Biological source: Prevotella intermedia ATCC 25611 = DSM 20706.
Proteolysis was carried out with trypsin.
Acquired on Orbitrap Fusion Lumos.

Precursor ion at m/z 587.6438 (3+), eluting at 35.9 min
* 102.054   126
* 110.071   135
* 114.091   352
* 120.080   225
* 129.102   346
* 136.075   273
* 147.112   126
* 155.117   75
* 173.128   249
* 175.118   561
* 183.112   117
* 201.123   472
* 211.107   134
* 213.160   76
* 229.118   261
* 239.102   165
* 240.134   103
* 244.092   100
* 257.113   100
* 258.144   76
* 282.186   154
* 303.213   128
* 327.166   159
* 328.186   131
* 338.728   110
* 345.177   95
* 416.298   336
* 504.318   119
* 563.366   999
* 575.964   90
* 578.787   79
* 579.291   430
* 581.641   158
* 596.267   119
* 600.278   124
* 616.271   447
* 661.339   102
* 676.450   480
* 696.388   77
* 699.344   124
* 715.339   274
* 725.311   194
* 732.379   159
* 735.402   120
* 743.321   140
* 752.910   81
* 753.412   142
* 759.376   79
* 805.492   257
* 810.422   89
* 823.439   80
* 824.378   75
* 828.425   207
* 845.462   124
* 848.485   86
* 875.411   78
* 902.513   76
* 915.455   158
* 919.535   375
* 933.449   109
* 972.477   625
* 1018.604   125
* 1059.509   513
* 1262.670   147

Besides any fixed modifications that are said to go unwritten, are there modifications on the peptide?
Yes, it bears acetylation on the N-terminus.

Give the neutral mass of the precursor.
The m/z less the proton mass (1.00728), all multiplied by 3, is 1759.910 Da.

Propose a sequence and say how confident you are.
[Acetyl]-VDNKDEVNELFIKR
Match probability: 90%

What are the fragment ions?
y1 (175.118), y2 (303.213), y3 (416.298), y4 (563.366), y4++ (282.186), y5 (676.450), y5++ (338.728), y6 (805.492), y7 (919.535), y8 (1018.604), y10 (1262.670), y12++ (752.910), y13++ (810.422), b2 (257.113), b6 (743.321), y7-NH3 (902.513), b2-H2O (239.102), b5-H2O (596.267), b6-H2O (725.311), b7-H2O (824.378), a1 (114.091), a2 (229.118), prec-H2O+++ (581.641), int. NE (244.092), imm. E (102.054), imm. F (120.080), y12++ isotope (753.412)